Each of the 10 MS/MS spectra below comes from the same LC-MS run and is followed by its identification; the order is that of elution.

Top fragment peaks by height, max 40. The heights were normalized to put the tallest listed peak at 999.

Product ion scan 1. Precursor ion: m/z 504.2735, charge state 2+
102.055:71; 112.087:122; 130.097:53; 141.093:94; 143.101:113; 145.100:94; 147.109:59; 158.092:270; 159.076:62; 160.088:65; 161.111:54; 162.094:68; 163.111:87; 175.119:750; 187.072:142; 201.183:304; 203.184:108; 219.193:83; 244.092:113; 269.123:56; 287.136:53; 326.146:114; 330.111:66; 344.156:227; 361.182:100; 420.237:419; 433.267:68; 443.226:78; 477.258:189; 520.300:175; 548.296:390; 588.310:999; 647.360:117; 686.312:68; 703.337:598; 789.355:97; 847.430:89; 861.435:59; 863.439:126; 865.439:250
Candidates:
  [iTRAQ8plex]-DGAVGER: fairly high, 95%
Fragment matches:
102.055:71 = immonium E; 112.087:122 = immonium R-17; 130.097:53 = unassigned; 141.093:94 = unassigned; 143.101:113 = unassigned; 145.100:94 = unassigned; 147.109:59 = unassigned; 158.092:270 = y1-17; 159.076:62 = int. GE-28; 160.088:65 = unassigned; 161.111:54 = unassigned; 162.094:68 = unassigned; 163.111:87 = unassigned; 175.119:750 = y1; 187.072:142 = int. GE; 201.183:304 = unassigned; 203.184:108 = unassigned; 219.193:83 = unassigned; 244.092:113 = unassigned; 269.123:56 = unassigned; 287.136:53 = y2-17; 326.146:114 = unassigned; 330.111:66 = unassigned; 344.156:227 = y3-17; 361.182:100 = y3; 420.237:419 = b1; 433.267:68 = unassigned; 443.226:78 = y4-17; 477.258:189 = b2; 520.300:175 = a3; 548.296:390 = b3; 588.310:999 = y6; 647.360:117 = b4; 686.312:68 = unassigned; 703.337:598 = unassigned; 789.355:97 = unassigned; 847.430:89 = unassigned; 861.435:59 = unassigned; 863.439:126 = unassigned; 865.439:250 = unassigned

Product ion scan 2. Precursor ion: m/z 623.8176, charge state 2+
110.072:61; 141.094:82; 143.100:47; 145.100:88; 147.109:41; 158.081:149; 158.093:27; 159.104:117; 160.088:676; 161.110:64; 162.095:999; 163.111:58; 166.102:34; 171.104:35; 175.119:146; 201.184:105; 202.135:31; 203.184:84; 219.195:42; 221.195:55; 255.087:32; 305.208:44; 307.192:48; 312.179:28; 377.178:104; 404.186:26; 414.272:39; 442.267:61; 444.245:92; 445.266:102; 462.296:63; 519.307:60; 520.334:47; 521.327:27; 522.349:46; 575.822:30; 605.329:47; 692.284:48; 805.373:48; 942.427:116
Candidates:
  [iTRAQ8plex]-HIAEDSDR: fairly high, 90%
Fragment matches:
110.072:61 = immonium H; 141.094:82 = unassigned; 143.100:47 = unassigned; 145.100:88 = unassigned; 147.109:41 = unassigned; 158.081:149 = unassigned; 158.093:27 = y1-17; 159.104:117 = unassigned; 160.088:676 = unassigned; 161.110:64 = unassigned; 162.095:999 = unassigned; 163.111:58 = unassigned; 166.102:34 = unassigned; 171.104:35 = unassigned; 175.119:146 = y1; 201.184:105 = unassigned; 202.135:31 = unassigned; 203.184:84 = unassigned; 219.195:42 = unassigned; 221.195:55 = unassigned; 255.087:32 = unassigned; 305.208:44 = unassigned; 307.192:48 = unassigned; 312.179:28 = unassigned; 377.178:104 = y3; 404.186:26 = unassigned; 414.272:39 = a1; 442.267:61 = b1; 444.245:92 = unassigned; 445.266:102 = unassigned; 462.296:63 = unassigned; 519.307:60 = unassigned; 520.334:47 = unassigned; 521.327:27 = unassigned; 522.349:46 = unassigned; 575.822:30 = unassigned; 605.329:47 = unassigned; 692.284:48 = y6; 805.373:48 = y7; 942.427:116 = unassigned

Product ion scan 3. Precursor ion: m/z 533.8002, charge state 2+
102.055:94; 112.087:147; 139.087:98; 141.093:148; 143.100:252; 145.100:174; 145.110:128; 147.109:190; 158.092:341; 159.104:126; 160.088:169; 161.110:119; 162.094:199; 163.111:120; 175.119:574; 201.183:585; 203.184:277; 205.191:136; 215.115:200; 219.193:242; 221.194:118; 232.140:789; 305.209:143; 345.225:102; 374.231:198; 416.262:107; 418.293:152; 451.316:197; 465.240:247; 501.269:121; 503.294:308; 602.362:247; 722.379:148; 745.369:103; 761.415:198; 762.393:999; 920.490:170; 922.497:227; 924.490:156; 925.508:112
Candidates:
  [iTRAQ8plex]-C[Carbamidomethyl]VSALGR: high, 99%
Fragment matches:
102.055:94 = unassigned; 112.087:147 = immonium R-17; 139.087:98 = unassigned; 141.093:148 = unassigned; 143.100:252 = unassigned; 145.100:174 = unassigned; 145.110:128 = unassigned; 147.109:190 = unassigned; 158.092:341 = y1-17; 159.104:126 = unassigned; 160.088:169 = unassigned; 161.110:119 = unassigned; 162.094:199 = unassigned; 163.111:120 = unassigned; 175.119:574 = y1; 201.183:585 = unassigned; 203.184:277 = unassigned; 205.191:136 = unassigned; 215.115:200 = y2-17; 219.193:242 = unassigned; 221.194:118 = unassigned; 232.140:789 = y2; 305.209:143 = unassigned; 345.225:102 = y3; 374.231:198 = unassigned; 416.262:107 = y4; 418.293:152 = unassigned; 451.316:197 = unassigned; 465.240:247 = b1; 501.269:121 = unassigned; 503.294:308 = y5; 602.362:247 = y6; 722.379:148 = b4; 745.369:103 = unassigned; 761.415:198 = unassigned; 762.393:999 = unassigned; 920.490:170 = unassigned; 922.497:227 = unassigned; 924.490:156 = unassigned; 925.508:112 = unassigned

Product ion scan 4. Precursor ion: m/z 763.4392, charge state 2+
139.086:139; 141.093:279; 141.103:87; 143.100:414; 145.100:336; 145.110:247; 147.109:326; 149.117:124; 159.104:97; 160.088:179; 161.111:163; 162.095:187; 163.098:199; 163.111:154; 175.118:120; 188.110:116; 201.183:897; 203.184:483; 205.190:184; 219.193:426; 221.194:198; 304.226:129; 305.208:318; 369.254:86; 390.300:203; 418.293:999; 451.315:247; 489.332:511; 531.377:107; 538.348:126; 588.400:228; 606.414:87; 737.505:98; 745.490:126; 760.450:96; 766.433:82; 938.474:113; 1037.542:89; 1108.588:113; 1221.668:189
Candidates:
  [iTRAQ8plex]-LAVGDNNSK[iTRAQ8plex]: high, 99%
Fragment matches:
139.086:139 = unassigned; 141.093:279 = unassigned; 141.103:87 = unassigned; 143.100:414 = unassigned; 145.100:336 = unassigned; 145.110:247 = unassigned; 147.109:326 = unassigned; 149.117:124 = unassigned; 159.104:97 = unassigned; 160.088:179 = unassigned; 161.111:163 = unassigned; 162.095:187 = unassigned; 163.098:199 = unassigned; 163.111:154 = unassigned; 175.118:120 = unassigned; 188.110:116 = unassigned; 201.183:897 = unassigned; 203.184:483 = unassigned; 205.190:184 = unassigned; 219.193:426 = unassigned; 221.194:198 = unassigned; 304.226:129 = unassigned; 305.208:318 = intact tag; 369.254:86 = unassigned; 390.300:203 = a1; 418.293:999 = b1; 451.315:247 = y1; 489.332:511 = b2; 531.377:107 = unassigned; 538.348:126 = y2; 588.400:228 = b3; 606.414:87 = unassigned; 737.505:98 = unassigned; 745.490:126 = unassigned; 760.450:96 = b5; 766.433:82 = y4; 938.474:113 = y6; 1037.542:89 = y7; 1108.588:113 = y8; 1221.668:189 = unassigned

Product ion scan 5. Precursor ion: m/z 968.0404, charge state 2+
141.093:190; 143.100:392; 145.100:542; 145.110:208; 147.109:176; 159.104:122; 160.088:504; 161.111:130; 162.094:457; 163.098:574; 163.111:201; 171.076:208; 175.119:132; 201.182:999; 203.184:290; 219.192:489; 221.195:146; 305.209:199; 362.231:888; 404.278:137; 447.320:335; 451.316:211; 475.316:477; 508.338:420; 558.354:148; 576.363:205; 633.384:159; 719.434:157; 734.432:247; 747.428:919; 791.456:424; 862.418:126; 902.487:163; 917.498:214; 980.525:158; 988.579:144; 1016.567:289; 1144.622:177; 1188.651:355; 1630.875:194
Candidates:
  [iTRAQ8plex]-VATGGRPGTSPALFSGR: fairly high, 90%
Fragment matches:
141.093:190 = unassigned; 143.100:392 = unassigned; 145.100:542 = unassigned; 145.110:208 = unassigned; 147.109:176 = unassigned; 159.104:122 = unassigned; 160.088:504 = unassigned; 161.111:130 = unassigned; 162.094:457 = unassigned; 163.098:574 = unassigned; 163.111:201 = unassigned; 171.076:208 = unassigned; 175.119:132 = y1; 201.182:999 = unassigned; 203.184:290 = unassigned; 219.192:489 = unassigned; 221.195:146 = unassigned; 305.209:199 = intact tag; 362.231:888 = unassigned; 404.278:137 = b1; 447.320:335 = a2; 451.316:211 = unassigned; 475.316:477 = b2; 508.338:420 = unassigned; 558.354:148 = b3-18; 576.363:205 = b3; 633.384:159 = b4; 719.434:157 = unassigned; 734.432:247 = unassigned; 747.428:919 = unassigned; 791.456:424 = unassigned; 862.418:126 = unassigned; 902.487:163 = unassigned; 917.498:214 = unassigned; 980.525:158 = unassigned; 988.579:144 = unassigned; 1016.567:289 = unassigned; 1144.622:177 = unassigned; 1188.651:355 = b10; 1630.875:194 = unassigned

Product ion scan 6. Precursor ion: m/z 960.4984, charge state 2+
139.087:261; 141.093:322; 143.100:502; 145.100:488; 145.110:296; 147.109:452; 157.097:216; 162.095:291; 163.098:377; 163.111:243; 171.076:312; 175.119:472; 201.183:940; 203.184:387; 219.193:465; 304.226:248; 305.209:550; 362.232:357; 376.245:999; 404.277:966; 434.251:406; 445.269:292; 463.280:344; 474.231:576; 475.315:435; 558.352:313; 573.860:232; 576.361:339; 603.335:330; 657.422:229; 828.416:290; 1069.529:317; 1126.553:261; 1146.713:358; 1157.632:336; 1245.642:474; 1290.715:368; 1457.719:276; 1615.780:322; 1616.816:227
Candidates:
  [iTRAQ8plex]-ASPDGLC[Carbamidomethyl]QVSLQQGR: fairly high, 90%
Fragment matches:
139.087:261 = unassigned; 141.093:322 = unassigned; 143.100:502 = unassigned; 145.100:488 = unassigned; 145.110:296 = unassigned; 147.109:452 = unassigned; 157.097:216 = unassigned; 162.095:291 = unassigned; 163.098:377 = unassigned; 163.111:243 = unassigned; 171.076:312 = unassigned; 175.119:472 = y1; 201.183:940 = unassigned; 203.184:387 = unassigned; 219.193:465 = unassigned; 304.226:248 = unassigned; 305.209:550 = unassigned; 362.232:357 = unassigned; 376.245:999 = b1; 404.277:966 = unassigned; 434.251:406 = unassigned; 445.269:292 = b2-18; 463.280:344 = b2; 474.231:576 = unassigned; 475.315:435 = unassigned; 558.352:313 = unassigned; 573.860:232 = unassigned; 576.361:339 = unassigned; 603.335:330 = unassigned; 657.422:229 = unassigned; 828.416:290 = unassigned; 1069.529:317 = unassigned; 1126.553:261 = unassigned; 1146.713:358 = unassigned; 1157.632:336 = unassigned; 1245.642:474 = y11; 1290.715:368 = unassigned; 1457.719:276 = y13; 1615.780:322 = unassigned; 1616.816:227 = unassigned

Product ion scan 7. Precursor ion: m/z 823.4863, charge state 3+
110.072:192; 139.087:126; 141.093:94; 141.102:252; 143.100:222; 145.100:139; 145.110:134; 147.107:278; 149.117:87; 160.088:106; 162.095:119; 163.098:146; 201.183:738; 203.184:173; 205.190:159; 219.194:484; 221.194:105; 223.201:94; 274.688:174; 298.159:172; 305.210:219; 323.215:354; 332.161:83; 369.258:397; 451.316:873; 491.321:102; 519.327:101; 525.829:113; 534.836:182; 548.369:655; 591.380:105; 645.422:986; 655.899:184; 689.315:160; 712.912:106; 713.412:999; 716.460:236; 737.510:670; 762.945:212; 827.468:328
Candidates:
  [iTRAQ8plex]-K[iTRAQ8plex]PFSIEDVEVAPPK[iTRAQ8plex]: high, 99%
Fragment matches:
110.072:192 = unassigned; 139.087:126 = unassigned; 141.093:94 = unassigned; 141.102:252 = unassigned; 143.100:222 = unassigned; 145.100:139 = unassigned; 145.110:134 = unassigned; 147.107:278 = unassigned; 149.117:87 = unassigned; 160.088:106 = unassigned; 162.095:119 = unassigned; 163.098:146 = unassigned; 201.183:738 = unassigned; 203.184:173 = unassigned; 205.190:159 = unassigned; 219.194:484 = unassigned; 221.194:105 = unassigned; 223.201:94 = unassigned; 274.688:174 = y2^2; 298.159:172 = unassigned; 305.210:219 = intact tag; 323.215:354 = y3^2; 332.161:83 = int. PFS; 369.258:397 = b1^2; 451.316:873 = y1; 491.321:102 = b3^2; 519.327:101 = unassigned; 525.829:113 = b4-18^2; 534.836:182 = b4^2; 548.369:655 = y2; 591.380:105 = b5^2; 645.422:986 = y3; 655.899:184 = b6^2; 689.315:160 = int. PFSIED; 712.912:106 = unassigned; 713.412:999 = b7^2; 716.460:236 = y4; 737.510:670 = b1; 762.945:212 = b8^2; 827.468:328 = b9^2

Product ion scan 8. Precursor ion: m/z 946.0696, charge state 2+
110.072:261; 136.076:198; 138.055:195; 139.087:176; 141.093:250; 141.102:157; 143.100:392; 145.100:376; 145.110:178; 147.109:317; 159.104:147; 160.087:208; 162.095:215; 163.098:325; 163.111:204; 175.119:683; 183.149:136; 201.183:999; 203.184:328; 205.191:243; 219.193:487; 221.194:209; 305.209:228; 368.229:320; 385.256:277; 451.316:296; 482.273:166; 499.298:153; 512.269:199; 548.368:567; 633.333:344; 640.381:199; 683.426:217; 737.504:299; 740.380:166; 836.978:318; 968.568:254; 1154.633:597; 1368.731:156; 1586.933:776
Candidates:
  [iTRAQ8plex]-K[iTRAQ8plex]GEWVALNPLR: high, 99%
Fragment matches:
110.072:261 = unassigned; 136.076:198 = unassigned; 138.055:195 = unassigned; 139.087:176 = unassigned; 141.093:250 = unassigned; 141.102:157 = unassigned; 143.100:392 = unassigned; 145.100:376 = unassigned; 145.110:178 = unassigned; 147.109:317 = unassigned; 159.104:147 = unassigned; 160.087:208 = unassigned; 162.095:215 = unassigned; 163.098:325 = unassigned; 163.111:204 = unassigned; 175.119:683 = y1; 183.149:136 = unassigned; 201.183:999 = unassigned; 203.184:328 = unassigned; 205.191:243 = unassigned; 219.193:487 = unassigned; 221.194:209 = unassigned; 305.209:228 = unassigned; 368.229:320 = y3-17; 385.256:277 = y3; 451.316:296 = unassigned; 482.273:166 = y4-17; 499.298:153 = y4; 512.269:199 = unassigned; 548.368:567 = unassigned; 633.333:344 = unassigned; 640.381:199 = b6^2; 683.426:217 = y6; 737.504:299 = unassigned; 740.380:166 = unassigned; 836.978:318 = unassigned; 968.568:254 = y8; 1154.633:597 = y10; 1368.731:156 = unassigned; 1586.933:776 = unassigned

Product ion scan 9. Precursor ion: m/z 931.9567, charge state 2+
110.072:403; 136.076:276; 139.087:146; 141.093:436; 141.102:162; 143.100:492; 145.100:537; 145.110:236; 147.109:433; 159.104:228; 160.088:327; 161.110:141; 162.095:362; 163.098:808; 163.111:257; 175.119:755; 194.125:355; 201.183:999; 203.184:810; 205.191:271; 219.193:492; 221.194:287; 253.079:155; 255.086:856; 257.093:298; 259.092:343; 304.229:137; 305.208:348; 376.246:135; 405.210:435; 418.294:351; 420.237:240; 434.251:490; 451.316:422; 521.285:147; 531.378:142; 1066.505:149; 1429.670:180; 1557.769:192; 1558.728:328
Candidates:
  [iTRAQ8plex]-ESFESQFLADTER: fairly high, 90%
Fragment matches:
110.072:403 = unassigned; 136.076:276 = unassigned; 139.087:146 = unassigned; 141.093:436 = unassigned; 141.102:162 = unassigned; 143.100:492 = unassigned; 145.100:537 = unassigned; 145.110:236 = unassigned; 147.109:433 = unassigned; 159.104:228 = unassigned; 160.088:327 = unassigned; 161.110:141 = unassigned; 162.095:362 = unassigned; 163.098:808 = unassigned; 163.111:257 = unassigned; 175.119:755 = y1; 194.125:355 = unassigned; 201.183:999 = unassigned; 203.184:810 = unassigned; 205.191:271 = unassigned; 219.193:492 = unassigned; 221.194:287 = unassigned; 253.079:155 = unassigned; 255.086:856 = unassigned; 257.093:298 = unassigned; 259.092:343 = unassigned; 304.229:137 = unassigned; 305.208:348 = unassigned; 376.246:135 = unassigned; 405.210:435 = y3; 418.294:351 = unassigned; 420.237:240 = unassigned; 434.251:490 = b1; 451.316:422 = unassigned; 521.285:147 = b2; 531.378:142 = unassigned; 1066.505:149 = y9; 1429.670:180 = y12; 1557.769:192 = unassigned; 1558.728:328 = unassigned

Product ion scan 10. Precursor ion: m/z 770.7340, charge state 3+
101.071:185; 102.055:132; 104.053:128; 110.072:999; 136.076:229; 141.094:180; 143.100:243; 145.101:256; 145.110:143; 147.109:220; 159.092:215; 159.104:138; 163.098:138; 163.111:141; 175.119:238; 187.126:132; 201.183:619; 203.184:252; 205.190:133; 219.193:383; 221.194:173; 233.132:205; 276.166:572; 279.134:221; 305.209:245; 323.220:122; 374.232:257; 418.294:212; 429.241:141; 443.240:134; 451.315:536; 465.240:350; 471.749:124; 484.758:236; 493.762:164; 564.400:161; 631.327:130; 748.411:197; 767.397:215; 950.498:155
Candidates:
  [iTRAQ8plex]-GLSEGHTFQVAEFIVDTR: fairly high, 90%
Fragment matches:
101.071:185 = immonium Q; 102.055:132 = immonium E; 104.053:128 = unassigned; 110.072:999 = immonium H; 136.076:229 = unassigned; 141.094:180 = unassigned; 143.100:243 = unassigned; 145.101:256 = unassigned; 145.110:143 = unassigned; 147.109:220 = unassigned; 159.092:215 = unassigned; 159.104:138 = unassigned; 163.098:138 = unassigned; 163.111:141 = unassigned; 175.119:238 = y1; 187.126:132 = unassigned; 201.183:619 = unassigned; 203.184:252 = unassigned; 205.190:133 = unassigned; 219.193:383 = unassigned; 221.194:173 = unassigned; 233.132:205 = unassigned; 276.166:572 = y2; 279.134:221 = unassigned; 305.209:245 = unassigned; 323.220:122 = unassigned; 374.232:257 = unassigned; 418.294:212 = unassigned; 429.241:141 = unassigned; 443.240:134 = b6^2; 451.315:536 = unassigned; 465.240:350 = unassigned; 471.749:124 = unassigned; 484.758:236 = b7-18^2; 493.762:164 = b7^2; 564.400:161 = unassigned; 631.327:130 = b9^2; 748.411:197 = b5; 767.397:215 = unassigned; 950.498:155 = y8

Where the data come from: Organism: Homo sapiens. Sample conditions: material: uterosacral ligament connective tissue. Digestion protease: trypsin. Analysis was carried out on Q Exactive.